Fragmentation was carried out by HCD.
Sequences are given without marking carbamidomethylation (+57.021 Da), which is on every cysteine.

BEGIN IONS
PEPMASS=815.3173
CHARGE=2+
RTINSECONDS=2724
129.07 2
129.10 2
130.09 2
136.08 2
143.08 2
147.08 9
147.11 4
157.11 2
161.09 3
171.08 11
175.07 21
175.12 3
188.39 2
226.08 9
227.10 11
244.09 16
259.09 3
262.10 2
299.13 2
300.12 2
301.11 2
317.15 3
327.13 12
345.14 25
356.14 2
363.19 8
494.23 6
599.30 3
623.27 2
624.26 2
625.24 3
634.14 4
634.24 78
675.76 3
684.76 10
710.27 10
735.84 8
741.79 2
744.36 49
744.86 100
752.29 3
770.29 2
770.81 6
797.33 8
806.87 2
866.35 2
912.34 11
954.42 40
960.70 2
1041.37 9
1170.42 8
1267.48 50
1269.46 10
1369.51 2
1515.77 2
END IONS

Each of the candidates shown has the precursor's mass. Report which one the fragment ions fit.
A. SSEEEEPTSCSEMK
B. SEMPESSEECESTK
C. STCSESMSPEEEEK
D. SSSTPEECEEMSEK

Candidate D. Match counts for b and y ions: 3 for A, 2 for B, 1 for C and 12 for D.

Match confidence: 99%
Peaks accounted for:
129.10: y1-18
130.09: y1-17
147.08: a2
147.11: y1
175.07: b2
227.10: internal-PE
244.09: b3-18
259.09: internal-EE
262.10: b3
345.14: b4-18
356.14: internal-PEE
363.19: y3
494.23: y4
623.27: y5
625.24: y10-18^2+
634.24: y10^2+
675.76: y11-18^2+
684.76: y11^2+
912.34: y7
1041.37: y8
1170.42: y9
1267.48: y10